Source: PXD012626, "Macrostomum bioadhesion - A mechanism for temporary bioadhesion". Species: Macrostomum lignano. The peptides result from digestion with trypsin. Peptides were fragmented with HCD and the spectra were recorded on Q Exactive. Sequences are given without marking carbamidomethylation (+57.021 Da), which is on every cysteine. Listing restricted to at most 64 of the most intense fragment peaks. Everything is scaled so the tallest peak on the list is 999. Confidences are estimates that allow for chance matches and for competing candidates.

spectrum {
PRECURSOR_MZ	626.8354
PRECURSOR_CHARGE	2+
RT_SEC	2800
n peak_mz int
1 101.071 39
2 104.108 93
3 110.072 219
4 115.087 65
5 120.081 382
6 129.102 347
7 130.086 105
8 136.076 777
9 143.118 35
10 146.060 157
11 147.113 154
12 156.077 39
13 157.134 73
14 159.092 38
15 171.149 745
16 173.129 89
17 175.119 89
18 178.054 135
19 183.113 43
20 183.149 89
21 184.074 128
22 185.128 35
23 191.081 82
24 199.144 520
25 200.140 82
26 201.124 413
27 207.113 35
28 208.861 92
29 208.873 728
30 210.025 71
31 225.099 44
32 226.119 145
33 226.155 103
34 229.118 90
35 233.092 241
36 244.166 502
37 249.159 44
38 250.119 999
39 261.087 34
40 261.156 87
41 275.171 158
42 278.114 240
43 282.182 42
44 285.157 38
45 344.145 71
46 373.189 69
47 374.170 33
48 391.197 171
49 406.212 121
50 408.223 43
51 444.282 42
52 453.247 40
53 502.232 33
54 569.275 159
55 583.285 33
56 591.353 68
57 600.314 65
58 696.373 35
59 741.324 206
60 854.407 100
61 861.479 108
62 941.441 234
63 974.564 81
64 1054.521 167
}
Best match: VVLSLGDYMGAK (high, 99%)
Modifications: none
Elemental formula: C56H93N13O17S
Calculated monoisotopic mass: 1251.6533 Da
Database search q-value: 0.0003
Labelled peaks:
129.102,y1-H2O
130.086,y1-NH3
136.076,immonium Y
147.113,y1
171.149,a2
199.144,b2
200.140,y2-H2O
201.124,y2-NH3
275.171,y3
406.212,y4
569.275,y5
741.324,y7
854.407,y8
941.441,y9
1054.521,y10